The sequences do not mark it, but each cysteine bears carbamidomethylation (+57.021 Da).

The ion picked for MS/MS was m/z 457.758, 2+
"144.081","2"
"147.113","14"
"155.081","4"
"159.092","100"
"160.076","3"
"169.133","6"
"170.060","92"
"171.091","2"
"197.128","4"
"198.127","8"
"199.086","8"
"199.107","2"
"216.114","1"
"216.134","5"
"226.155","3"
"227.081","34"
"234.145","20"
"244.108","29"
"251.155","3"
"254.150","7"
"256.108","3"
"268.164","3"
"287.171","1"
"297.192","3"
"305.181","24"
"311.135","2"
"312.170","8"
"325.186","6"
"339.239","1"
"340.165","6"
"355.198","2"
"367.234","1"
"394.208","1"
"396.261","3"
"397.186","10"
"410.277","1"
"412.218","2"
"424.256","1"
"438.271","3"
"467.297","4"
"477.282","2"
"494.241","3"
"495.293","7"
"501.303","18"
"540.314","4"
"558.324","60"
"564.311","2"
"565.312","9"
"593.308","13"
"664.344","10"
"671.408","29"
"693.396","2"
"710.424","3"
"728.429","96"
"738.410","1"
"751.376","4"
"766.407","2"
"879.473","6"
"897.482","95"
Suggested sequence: WGLGPVASK (99%)
PTMs: none; Calculated mass: 913.5022 Da; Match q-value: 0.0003; Organism: Caenorhabditis elegans; Observed mass: 913.501 Da; Residues the ladder does not order: P5-V6
Assignments: y1 = 147.113, int(GP) = 155.081, Imm-W = 159.092, int(PV-CO) = 169.133, int(PV) = 197.128, a2 = 216.114, y2-H2O = 216.134, y2 = 234.145, b2 = 244.108, y5++ = 251.155, int(GPV) = 254.150, int(LGP) = 268.164, y3-H2O = 287.171, y3 = 305.181, int(GLGP) = 325.186, int(PVAS) = 355.198, int(LGPV) = 367.234, y5 = 501.303, y6-H2O = 540.314, y6 = 558.324, y7 = 671.408, y8-H2O = 710.424, y8 = 728.429

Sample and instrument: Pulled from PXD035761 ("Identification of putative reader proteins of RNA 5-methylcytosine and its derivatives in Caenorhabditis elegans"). Sample organism: Caenorhabditis elegans. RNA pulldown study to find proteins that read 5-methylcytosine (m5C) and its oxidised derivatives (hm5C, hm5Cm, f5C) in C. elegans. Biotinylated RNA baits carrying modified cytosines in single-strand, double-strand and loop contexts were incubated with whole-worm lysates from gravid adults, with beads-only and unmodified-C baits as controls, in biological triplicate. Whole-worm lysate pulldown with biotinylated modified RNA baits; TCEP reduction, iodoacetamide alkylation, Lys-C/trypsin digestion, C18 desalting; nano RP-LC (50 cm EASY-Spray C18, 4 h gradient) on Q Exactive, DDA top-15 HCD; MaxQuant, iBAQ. Sample conditions: material: whole worm lysate, RNA bait pulldown; time: gravid adult; medium: NGM plates with E. coli HB101. For digestion, trypsin was used. Mass spectrometer: Q Exactive. Where isotope peaks gave a fragment's charge, it was converted to its singly charged m/z.